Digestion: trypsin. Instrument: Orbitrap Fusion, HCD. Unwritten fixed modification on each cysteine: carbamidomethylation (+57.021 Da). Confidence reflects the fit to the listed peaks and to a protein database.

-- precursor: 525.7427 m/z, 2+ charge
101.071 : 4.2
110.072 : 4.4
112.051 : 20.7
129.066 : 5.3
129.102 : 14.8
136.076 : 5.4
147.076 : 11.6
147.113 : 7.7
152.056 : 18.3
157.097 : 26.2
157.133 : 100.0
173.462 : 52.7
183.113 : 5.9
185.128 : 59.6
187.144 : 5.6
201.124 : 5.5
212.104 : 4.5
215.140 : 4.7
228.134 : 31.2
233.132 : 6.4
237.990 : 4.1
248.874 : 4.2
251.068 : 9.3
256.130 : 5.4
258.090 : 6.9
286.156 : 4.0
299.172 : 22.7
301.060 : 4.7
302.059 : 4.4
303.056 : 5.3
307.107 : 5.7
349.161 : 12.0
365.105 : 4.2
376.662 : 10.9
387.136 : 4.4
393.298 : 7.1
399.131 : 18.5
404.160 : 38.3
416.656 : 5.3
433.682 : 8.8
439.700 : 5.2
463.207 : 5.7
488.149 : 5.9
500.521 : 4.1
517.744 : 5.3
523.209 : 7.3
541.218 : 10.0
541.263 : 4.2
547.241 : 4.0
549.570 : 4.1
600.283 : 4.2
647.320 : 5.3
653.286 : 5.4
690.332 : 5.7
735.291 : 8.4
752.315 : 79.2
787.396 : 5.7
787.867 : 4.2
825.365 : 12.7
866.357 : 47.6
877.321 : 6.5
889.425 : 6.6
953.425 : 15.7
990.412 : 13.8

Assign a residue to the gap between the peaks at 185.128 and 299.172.
Observed difference: 114.044. Matching residue: asparagine (N). Residue mass: 114.043.

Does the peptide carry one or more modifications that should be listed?
No, none to report.

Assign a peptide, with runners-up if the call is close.
ALNPNHPCQ
How sure: very strong, 99%

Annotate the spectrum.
[(101.071, "immonium Q"), (110.072, "immonium H"), (129.066, "y1-H2O"), (147.076, "y1"), (157.133, "a2"), (185.128, "b2"), (212.104, "NP internal"), (228.134, "LN internal"), (258.090, "PC internal"), (299.172, "b3"), (307.107, "y2"), (349.161, "PNH internal"), (376.662, "y6²⁺"), (387.136, "y3-NH3"), (404.160, "y3"), (433.682, "y7²⁺"), (463.207, "NPNH internal"), (523.209, "y4-H2O"), (541.218, "y4"), (647.320, "b6"), (735.291, "y6-NH3"), (752.315, "y6"), (866.357, "y7")]